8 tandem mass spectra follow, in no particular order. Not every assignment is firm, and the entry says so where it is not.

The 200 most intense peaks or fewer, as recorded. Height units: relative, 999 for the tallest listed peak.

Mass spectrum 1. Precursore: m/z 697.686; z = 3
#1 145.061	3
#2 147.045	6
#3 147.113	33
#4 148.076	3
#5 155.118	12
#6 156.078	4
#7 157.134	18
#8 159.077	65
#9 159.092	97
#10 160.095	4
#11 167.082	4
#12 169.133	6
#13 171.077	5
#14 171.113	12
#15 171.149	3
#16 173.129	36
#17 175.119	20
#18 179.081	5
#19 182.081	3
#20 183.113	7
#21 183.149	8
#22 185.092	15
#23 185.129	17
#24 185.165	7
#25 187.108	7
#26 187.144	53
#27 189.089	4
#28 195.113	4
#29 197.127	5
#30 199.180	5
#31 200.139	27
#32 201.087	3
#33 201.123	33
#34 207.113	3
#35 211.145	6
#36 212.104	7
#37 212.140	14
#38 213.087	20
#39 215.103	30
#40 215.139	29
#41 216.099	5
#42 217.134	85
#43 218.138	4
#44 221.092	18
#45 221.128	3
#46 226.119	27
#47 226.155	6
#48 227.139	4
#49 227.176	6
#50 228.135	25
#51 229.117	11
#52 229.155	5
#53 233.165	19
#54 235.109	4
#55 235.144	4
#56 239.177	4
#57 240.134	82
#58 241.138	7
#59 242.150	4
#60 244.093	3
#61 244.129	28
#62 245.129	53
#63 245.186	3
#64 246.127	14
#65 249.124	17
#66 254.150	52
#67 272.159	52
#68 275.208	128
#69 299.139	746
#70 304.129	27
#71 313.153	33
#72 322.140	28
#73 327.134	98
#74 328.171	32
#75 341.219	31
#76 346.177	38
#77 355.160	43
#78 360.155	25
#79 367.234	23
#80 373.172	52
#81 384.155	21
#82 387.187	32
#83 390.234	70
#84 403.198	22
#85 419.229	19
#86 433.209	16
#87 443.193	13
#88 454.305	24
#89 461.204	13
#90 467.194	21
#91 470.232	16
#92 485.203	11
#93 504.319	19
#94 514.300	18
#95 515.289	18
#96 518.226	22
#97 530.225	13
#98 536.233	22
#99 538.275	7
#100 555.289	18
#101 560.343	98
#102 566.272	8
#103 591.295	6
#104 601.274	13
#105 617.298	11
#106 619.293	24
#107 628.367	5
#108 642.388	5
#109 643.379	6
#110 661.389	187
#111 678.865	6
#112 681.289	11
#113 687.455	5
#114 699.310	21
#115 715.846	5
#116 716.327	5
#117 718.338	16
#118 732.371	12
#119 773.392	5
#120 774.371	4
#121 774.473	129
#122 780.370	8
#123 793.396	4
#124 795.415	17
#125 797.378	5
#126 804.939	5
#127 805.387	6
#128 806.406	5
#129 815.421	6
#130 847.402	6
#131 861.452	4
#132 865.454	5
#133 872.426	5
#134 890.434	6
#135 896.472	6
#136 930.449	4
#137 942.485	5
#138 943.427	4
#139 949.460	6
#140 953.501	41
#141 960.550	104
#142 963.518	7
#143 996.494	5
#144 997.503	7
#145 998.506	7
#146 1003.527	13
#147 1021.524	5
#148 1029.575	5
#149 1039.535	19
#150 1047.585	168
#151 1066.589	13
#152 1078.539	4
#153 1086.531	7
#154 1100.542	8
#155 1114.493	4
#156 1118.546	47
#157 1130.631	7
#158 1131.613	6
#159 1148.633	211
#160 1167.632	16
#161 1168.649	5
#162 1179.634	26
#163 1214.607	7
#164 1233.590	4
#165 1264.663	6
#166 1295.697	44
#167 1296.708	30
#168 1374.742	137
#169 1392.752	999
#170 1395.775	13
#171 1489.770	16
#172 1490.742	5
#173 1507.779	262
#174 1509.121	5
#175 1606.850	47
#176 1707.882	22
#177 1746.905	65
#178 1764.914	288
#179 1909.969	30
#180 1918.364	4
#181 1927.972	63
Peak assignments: 147.11 [y1], 159.08 [int. GT], 159.09 [imm(W)], 160.10 [imm(W) 13C], 171.08 [int. TS-H2O], 171.11 [int. GL], 173.13 [int. TV-CO], 183.11 [int. TV-H2O], 185.09 [int. DP-CO], 187.11 [y3-NH3²⁺], 187.14 [int. LT-CO], 189.09 [int. TS], 197.13 [int. LT-H2O], 201.12 [int. TV], 213.09 [int. DP], 215.10 [int. VD], 215.14 [int. LT], 217.13 [int. PF-CO], 218.14 [int. PF-CO 13C], 221.09 [int. YG], 221.13 [int. FT-CO], 229.12 [int. LD], 244.13 [int. DK], 245.13 [int. PF], 249.12 [int. FT], 272.16 [y5-NH3²⁺], 275.21 [y2], 299.14 [a2], 304.13 [int. YGT-H2O], 322.14 [int. YGT], 327.13 [b2], 346.18 [int. PFT], 360.16 [int. DPF], 373.17 [int. GTVD], 384.16 [b3], 387.19 [int. TGLD], 390.23 [y3], 433.21 [int. PFTS], 461.20 [int. DPFT], 467.19 [b4-H2O], 485.20 [b4], 515.29 [y9-H2O²⁺], 560.34 [y5], 643.38 [y6-H2O], 661.39 [y6], 681.29 [b6-H2O], 732.37 [int. PFTSWL], 774.47 [y7], 795.42 [y14-NH3²⁺], 943.43 [b8], 960.55 [y8], 1029.58 [y9-H2O], 1047.59 [y9], 1130.63 [y10-H2O], 1131.61 [y10-NH3], 1148.63 [y10], 1295.70 [y11], 1296.71 [y11 13C], 1374.74 [y12-H2O], 1392.75 [y12], 1489.77 [y13-H2O], 1490.74 [y13-NH3], 1507.78 [y13], 1606.85 [y14], 1707.88 [y15], 1746.91 [y16-H2O], 1764.91 [y16], 1909.97 [y17-H2O], 1927.97 [y17]
Possible peptides:
#1 YYGTVDPFTSWLTGLDKK	99%

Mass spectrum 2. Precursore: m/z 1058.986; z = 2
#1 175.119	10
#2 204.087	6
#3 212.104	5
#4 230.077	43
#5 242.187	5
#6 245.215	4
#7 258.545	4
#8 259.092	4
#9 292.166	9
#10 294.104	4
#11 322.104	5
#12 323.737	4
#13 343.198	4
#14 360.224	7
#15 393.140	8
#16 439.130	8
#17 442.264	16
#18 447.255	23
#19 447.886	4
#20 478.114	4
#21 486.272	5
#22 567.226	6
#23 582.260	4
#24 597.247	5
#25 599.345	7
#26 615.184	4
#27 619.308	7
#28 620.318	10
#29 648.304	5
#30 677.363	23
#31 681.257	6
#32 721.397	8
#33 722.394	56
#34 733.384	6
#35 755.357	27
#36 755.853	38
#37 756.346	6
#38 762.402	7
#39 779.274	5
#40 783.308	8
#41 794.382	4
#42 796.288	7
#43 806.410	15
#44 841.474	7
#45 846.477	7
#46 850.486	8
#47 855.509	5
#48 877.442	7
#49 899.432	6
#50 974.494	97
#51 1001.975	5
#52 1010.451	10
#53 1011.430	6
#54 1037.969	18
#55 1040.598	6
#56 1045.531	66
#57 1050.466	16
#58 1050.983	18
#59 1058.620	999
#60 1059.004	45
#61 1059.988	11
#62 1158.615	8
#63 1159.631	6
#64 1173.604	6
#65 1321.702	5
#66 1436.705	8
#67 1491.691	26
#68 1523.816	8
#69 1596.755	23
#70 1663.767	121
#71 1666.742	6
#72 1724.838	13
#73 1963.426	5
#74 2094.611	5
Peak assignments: 230.08 [b2], 343.20 [y3-NH3], 360.22 [y3], 393.14 [b3], 439.13 [int. C[+57.0215]DY], 567.23 [int. YKC[+57.0215]D], 677.36 [y6], 779.27 [b6-NH3], 796.29 [b6], 806.41 [y7], 877.44 [y8], 974.49 [y9], 1045.53 [y10], 1050.47 [parent-NH3²⁺], 1158.62 [y11], 1436.71 [y13], 1724.84 [y15]
Possible peptides:
#1 DNYKC[+57.0215]DYIAPAEGPYNVK	99%

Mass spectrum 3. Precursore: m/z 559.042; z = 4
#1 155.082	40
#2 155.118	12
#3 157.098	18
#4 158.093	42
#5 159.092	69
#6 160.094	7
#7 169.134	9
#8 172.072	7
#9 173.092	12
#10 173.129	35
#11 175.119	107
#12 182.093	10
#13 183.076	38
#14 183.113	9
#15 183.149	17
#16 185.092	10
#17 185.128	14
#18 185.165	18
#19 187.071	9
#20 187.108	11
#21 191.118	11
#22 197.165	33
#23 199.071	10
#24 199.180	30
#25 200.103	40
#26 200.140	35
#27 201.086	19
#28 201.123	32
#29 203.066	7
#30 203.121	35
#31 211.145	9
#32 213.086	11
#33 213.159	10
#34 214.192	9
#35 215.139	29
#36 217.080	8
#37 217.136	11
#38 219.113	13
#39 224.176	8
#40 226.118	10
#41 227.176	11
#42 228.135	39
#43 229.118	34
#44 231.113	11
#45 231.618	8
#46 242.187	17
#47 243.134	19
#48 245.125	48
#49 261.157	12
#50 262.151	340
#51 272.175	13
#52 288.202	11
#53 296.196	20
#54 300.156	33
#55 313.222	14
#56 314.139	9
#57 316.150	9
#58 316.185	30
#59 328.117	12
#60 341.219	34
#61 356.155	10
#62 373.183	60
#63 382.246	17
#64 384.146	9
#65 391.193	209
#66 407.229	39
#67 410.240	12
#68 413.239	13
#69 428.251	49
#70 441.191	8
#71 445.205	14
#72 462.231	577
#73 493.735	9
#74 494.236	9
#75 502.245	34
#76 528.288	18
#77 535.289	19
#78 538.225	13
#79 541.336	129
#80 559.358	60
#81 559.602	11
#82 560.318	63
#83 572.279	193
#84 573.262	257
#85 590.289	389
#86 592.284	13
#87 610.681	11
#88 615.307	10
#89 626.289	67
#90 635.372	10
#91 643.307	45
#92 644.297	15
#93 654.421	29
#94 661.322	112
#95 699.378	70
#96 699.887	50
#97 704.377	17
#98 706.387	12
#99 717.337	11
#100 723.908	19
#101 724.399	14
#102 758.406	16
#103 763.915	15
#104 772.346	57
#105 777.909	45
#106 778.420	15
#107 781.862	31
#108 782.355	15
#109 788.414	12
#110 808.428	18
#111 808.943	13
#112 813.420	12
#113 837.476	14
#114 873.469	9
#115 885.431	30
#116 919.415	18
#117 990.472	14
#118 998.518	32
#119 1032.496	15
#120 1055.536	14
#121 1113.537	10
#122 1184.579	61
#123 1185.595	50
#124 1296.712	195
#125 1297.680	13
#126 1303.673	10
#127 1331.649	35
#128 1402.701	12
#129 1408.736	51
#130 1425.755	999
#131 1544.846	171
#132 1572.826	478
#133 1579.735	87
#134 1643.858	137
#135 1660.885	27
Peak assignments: 158.09 [y1-NH3], 173.09 [int. AE-CO], 175.12 [y1], 183.08 [int. AE-H2O], 185.13 [int. LA], 187.07 [int. AD], 191.12 [int. FA-CO], 199.07 [int. ES-H2O], 199.18 [int. LI-CO], 200.10 [int. AQ], 201.09 [int. AE], 201.12 [int. DL-CO], 214.19 [a2], 215.14 [int. IE-CO], 217.08 [int. ES], 219.11 [int. FA], 224.18 [b2-H2O], 227.18 [int. LI], 229.12 [int. DL], 231.62 [y4²⁺], 242.19 [b2], 243.13 [int. IE], 245.13 [y2-NH3], 262.15 [y2], 296.20 [b3-NH3], 300.16 [int. LAD], 313.22 [b3], 373.18 [y3-H2O], 391.19 [y3], 410.24 [b4-H2O], 413.24 [int. LADL], 428.25 [b4], 445.21 [y4-NH3], 462.23 [y4], 541.34 [b5], 572.28 [y5-H2O], 573.26 [y5-NH3], 590.29 [y5], 644.30 [y6-NH3], 654.42 [b6], 661.32 [y6], 704.38 [b12-H2O²⁺], 717.34 [y12-NH3²⁺], 777.91 [b13-H2O²⁺], 781.86 [y13-NH3²⁺], 1296.71 [b11], 1408.74 [b12-NH3], 1425.76 [b12], 1572.83 [b13], 1579.74 [y13], 1643.86 [b14]
Possible peptides:
#1 KLADLIEDRLEEFAQAESR	99%

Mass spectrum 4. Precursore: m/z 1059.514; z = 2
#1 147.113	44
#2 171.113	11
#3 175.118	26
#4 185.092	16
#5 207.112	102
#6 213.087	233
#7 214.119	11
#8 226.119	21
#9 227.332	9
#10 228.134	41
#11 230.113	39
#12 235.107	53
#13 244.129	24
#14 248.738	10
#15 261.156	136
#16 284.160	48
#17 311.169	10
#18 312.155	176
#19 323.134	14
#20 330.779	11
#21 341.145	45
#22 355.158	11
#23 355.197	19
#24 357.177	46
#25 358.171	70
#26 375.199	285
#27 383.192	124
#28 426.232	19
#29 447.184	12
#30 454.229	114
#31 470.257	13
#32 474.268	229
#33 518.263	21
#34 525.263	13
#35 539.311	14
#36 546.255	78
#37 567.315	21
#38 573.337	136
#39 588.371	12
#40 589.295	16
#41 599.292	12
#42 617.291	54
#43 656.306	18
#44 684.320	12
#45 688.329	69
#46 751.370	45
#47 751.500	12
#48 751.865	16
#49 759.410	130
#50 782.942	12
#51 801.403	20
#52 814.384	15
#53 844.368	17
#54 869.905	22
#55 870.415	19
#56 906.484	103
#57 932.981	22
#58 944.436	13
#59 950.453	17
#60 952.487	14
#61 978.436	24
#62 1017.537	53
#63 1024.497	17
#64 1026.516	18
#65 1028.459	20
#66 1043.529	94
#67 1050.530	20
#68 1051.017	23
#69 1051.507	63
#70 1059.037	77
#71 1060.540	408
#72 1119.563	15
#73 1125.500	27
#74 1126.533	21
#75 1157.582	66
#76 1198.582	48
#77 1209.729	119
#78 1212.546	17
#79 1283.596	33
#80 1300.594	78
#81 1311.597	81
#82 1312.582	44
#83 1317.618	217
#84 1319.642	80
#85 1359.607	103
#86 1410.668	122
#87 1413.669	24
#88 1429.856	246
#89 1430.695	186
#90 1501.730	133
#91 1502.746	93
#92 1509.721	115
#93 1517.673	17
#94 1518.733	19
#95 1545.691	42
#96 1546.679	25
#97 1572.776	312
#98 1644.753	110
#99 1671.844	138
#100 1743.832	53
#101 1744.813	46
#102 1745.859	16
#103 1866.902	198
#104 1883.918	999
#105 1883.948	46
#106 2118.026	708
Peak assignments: 147.11 [y1], 171.11 [int. VA], 185.09 [int. PD-CO], 207.11 [a2], 213.09 [int. PD], 214.12 [int. VN], 235.11 [b2], 244.13 [y2-NH3], 261.16 [y2], 312.16 [int. PDV], 357.18 [int. DVAA], 358.17 [y3-NH3], 375.20 [y3], 383.19 [int. PDVA], 447.18 [b4], 454.23 [int. PDVAA], 474.27 [y4], 518.26 [a5], 546.26 [b5], 567.32 [int. PDVAAL], 573.34 [y5], 589.30 [a6], 599.29 [b6-H2O], 617.29 [b6], 688.33 [b7], 751.37 [y12²⁺], 751.87 [y12²⁺ 13C], 759.41 [y6], 801.40 [b8], 906.48 [y7], 1026.52 [y8-NH3], 1043.53 [y8], 1051.02 [parent-NH3²⁺], 1157.58 [y9], 1212.55 [b11], 1300.59 [y10-NH3], 1317.62 [y10], 1359.61 [b12], 1413.67 [y11-NH3], 1430.70 [y11], 1501.73 [y12], 1502.75 [y12 13C], 1545.69 [b13], 1572.78 [y13], 1644.75 [b14], 1671.84 [y14], 1743.83 [b15], 1866.90 [y16-NH3], 1883.92 [y16], 2118.03 [parent]
Possible peptides:
#1 AYPDVAALC[+57.0215]NHFWVVNNK	99%

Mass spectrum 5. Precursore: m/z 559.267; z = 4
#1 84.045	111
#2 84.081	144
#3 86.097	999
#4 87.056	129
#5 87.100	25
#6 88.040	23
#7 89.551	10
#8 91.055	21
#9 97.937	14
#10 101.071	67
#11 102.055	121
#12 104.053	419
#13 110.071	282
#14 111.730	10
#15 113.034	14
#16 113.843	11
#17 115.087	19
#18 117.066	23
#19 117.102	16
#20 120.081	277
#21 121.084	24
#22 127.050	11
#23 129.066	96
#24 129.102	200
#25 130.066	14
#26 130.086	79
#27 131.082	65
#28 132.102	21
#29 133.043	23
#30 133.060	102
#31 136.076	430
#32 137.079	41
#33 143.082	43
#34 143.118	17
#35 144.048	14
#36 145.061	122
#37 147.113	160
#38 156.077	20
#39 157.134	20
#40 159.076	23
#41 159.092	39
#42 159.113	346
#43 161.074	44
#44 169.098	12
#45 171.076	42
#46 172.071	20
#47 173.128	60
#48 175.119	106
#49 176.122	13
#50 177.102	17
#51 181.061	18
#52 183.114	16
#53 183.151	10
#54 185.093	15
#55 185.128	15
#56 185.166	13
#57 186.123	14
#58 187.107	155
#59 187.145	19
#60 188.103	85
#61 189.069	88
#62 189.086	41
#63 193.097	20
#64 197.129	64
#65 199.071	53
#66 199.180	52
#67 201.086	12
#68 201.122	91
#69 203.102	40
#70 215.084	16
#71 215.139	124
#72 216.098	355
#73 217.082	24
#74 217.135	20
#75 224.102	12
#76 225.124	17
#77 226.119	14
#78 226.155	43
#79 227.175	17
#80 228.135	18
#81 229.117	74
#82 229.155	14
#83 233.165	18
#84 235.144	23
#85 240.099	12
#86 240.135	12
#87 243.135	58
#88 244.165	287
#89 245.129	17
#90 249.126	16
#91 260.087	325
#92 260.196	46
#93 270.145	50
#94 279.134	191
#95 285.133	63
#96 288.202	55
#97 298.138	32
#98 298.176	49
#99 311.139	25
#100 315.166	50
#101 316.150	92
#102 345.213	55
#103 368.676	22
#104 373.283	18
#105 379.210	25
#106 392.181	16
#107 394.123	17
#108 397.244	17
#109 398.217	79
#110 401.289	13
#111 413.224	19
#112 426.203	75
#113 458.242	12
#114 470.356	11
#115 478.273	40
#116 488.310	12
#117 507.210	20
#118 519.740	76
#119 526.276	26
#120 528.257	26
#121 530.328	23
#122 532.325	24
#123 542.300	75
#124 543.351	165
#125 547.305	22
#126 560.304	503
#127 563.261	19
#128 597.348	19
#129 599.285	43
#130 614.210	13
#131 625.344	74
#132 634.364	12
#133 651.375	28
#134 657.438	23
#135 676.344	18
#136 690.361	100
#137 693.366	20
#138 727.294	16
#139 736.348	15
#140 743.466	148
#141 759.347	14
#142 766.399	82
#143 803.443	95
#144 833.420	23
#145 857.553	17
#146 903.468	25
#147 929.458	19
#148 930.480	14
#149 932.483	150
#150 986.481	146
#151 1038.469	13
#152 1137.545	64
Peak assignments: 84.05 [imm(E-H2O)], 86.10 [imm(L/I)], 87.06 [imm(N)], 87.10 [imm(L/I) 13C], 88.04 [imm(D)], 102.06 [imm(E)], 110.07 [imm(H)], 120.08 [imm(F)], 121.08 [imm(F) 13C], 131.08 [a2], 136.08 [imm(Y)], 137.08 [imm(Y) 13C], 159.08 [b2], 175.12 [y1], 176.12 [y1 13C], 368.68 [y6²⁺], 392.18 [int. EYV], 413.22 [y3], 519.74 [y9²⁺], 528.26 [y4], 599.29 [y5], 736.35 [y6], 1038.47 [y9], 1137.55 [y10]
Possible peptides:
#1 SAEFGLISEYVSNTHADTHR	80%
#2 LYQGM[+15.9949]SKSFDEELGGFGGAPK	10%

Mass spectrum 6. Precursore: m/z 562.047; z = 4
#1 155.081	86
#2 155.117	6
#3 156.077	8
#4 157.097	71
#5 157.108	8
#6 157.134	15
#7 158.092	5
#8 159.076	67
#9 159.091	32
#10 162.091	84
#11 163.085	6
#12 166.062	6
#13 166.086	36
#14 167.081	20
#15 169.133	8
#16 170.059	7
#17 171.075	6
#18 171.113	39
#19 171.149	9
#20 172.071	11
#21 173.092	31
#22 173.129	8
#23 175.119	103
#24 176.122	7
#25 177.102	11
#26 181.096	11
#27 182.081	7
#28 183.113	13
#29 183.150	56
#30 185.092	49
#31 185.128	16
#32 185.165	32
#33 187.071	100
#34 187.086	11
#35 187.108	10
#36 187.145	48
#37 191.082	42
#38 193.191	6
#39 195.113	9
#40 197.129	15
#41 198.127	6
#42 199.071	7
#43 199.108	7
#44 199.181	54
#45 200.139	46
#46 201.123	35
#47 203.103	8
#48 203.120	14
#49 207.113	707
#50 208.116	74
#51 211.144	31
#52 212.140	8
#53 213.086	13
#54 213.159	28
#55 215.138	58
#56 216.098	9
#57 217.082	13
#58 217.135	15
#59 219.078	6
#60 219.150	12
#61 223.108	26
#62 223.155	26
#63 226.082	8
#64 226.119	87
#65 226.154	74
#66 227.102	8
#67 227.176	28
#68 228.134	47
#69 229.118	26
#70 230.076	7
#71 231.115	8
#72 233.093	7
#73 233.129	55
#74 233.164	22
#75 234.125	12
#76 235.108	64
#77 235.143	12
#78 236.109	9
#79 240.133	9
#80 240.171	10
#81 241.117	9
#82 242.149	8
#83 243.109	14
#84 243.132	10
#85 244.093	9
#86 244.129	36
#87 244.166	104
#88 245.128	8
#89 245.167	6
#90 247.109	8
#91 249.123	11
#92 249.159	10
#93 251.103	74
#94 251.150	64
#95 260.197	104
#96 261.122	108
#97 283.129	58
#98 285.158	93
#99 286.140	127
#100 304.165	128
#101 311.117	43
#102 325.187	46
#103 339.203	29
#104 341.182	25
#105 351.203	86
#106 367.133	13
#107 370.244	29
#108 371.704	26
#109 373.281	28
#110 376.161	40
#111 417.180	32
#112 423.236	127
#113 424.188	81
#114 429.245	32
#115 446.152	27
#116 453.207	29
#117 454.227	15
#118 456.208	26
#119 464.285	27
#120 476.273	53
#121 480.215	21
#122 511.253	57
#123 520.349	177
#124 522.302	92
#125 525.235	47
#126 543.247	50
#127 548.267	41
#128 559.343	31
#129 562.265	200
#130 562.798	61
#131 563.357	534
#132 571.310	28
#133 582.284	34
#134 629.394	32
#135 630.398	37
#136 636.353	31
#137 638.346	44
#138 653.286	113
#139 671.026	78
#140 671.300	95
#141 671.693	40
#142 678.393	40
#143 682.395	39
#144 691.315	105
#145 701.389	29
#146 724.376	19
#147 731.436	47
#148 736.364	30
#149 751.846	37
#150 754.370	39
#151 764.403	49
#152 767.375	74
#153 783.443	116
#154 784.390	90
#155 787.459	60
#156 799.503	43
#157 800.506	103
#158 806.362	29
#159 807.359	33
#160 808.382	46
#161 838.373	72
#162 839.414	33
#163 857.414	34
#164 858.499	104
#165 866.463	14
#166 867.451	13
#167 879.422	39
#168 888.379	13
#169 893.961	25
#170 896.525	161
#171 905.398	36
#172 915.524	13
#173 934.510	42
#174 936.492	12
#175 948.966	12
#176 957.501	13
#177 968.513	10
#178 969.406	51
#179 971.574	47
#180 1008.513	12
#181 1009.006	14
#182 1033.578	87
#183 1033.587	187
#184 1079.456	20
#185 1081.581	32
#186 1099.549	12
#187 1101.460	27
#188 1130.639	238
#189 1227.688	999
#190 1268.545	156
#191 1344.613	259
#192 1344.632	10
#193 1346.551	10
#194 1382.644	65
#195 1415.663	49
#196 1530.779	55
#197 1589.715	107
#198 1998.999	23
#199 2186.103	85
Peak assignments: 207.11 [a2], 208.12 [a2 13C], 235.11 [b2], 236.11 [b2 13C], 304.17 [a3], 341.18 [int. PKD], 351.20 [y3], 423.24 [int. HLTA], 446.15 [int. DDNT], 453.21 [b8²⁺], 456.21 [int. PKDD], 464.29 [y4], 671.03 [y18³⁺], 671.30 [int. PKDDNT], 682.40 [y6], 783.44 [y7], 888.38 [b8-NH3], 896.53 [y8], 905.40 [b8], 957.50 [y17²⁺], 1033.59 [y9], 1130.64 [y10], 1227.69 [y11]
Possible peptides:
#1 SFPKDDNTLPPHLTAFIGFK	90%

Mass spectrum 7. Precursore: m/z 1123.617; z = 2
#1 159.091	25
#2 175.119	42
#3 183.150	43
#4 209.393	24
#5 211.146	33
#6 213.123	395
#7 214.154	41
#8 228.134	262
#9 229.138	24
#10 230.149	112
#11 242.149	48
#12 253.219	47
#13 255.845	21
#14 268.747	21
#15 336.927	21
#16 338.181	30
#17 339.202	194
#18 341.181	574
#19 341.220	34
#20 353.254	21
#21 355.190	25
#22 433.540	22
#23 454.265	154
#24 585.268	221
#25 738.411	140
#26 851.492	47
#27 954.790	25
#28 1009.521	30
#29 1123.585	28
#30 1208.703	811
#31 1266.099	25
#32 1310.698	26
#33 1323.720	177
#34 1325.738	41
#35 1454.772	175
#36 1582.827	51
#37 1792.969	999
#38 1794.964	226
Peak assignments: 175.12 [y1], 183.15 [int. LP-CO], 211.15 [int. LP], 213.12 [b2], 214.15 [int. QL-CO], 228.13 [int. VQ], 229.14 [int. VQ 13C], 242.15 [int. QL], 338.18 [y2], 339.20 [int. QLP], 341.18 [b3], 341.22 [int. VQL], 454.27 [b4], 585.27 [int. PLQMD], 738.41 [y6], 851.49 [y7], 1208.70 [y10], 1323.72 [y11], 1454.77 [y12], 1582.83 [y13], 1792.97 [y15]
Possible peptides:
#1 [+42.0106]-AVQLPLQMDPLFLSLSLYR	99%

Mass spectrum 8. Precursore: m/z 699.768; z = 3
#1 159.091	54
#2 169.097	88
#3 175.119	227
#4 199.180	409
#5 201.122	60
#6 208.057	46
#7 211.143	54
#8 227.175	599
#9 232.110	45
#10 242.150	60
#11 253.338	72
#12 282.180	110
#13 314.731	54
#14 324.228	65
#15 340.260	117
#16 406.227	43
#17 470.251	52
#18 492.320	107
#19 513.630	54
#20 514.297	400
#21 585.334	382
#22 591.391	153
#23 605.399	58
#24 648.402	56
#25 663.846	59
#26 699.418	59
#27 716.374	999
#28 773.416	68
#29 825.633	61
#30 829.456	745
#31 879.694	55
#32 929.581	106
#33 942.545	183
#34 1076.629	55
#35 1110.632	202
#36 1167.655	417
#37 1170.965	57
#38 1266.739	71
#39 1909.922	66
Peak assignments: 169.10 [int. PA], 175.12 [y1], 199.18 [a2], 211.14 [int. LP], 227.18 [b2], 282.18 [int. LPA], 324.23 [int. ILP], 340.26 [b3], 406.23 [y7-H2O²⁺], 492.32 [int. PAPLL], 514.30 [y4], 585.33 [y5], 605.40 [b6], 716.37 [y6], 829.46 [y7], 942.55 [y8], 1110.63 [y10], 1167.66 [y11]
Possible peptides:
#1 IILPAPLLVGPALIMAPLER	99%

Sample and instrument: Sample source (organism): Nematostella vectensis. Proteins were digested with trypsin. MS used: Q Exactive. Fragment m/z values are singly charged equivalents where a charge could be assigned, and as recorded otherwise.